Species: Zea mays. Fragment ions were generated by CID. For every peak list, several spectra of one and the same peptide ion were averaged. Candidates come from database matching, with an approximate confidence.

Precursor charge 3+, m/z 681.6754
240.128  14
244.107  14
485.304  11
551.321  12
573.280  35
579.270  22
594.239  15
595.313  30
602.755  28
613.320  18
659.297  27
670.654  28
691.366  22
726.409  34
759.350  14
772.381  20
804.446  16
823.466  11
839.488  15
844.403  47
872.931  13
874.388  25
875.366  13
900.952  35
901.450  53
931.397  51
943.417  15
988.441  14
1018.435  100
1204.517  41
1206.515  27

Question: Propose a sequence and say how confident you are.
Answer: NQLGSLLLWSGDWMASHK
Confidence in the match: 0.99
Close rivals: none

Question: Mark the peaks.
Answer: 573.280 y(5), 759.350 y(6), 874.388 y(7), 931.397 y(8), 1018.435 y(9), 1204.517 y(10), 602.755 y(10)(2+), 659.297 y(11)(2+), 772.381 y(13)(2+), 844.403 y(15)(2+), 900.952 y(16)(2+), 613.320 b(6), 726.409 b(7), 839.488 b(8), 594.239 y(10)-17(2+), 595.313 b(6)-18, 901.450 y(16)(2+)+i

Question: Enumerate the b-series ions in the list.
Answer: b6, b7 and b8.

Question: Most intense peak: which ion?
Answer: m/z 1018.435 corresponds to y(9), i.e. the last 9 residues (SGDWMASHK), charge 1+.

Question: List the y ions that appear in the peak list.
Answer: y5, y6, y7, y8, y9, y10, y11, y13, y15 and y16.

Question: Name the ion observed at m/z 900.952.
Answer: Peak at m/z 900.952, assigned y(16)(2+): the last 16 residues (LGSLLLWSGDWMASHK), charge 2+.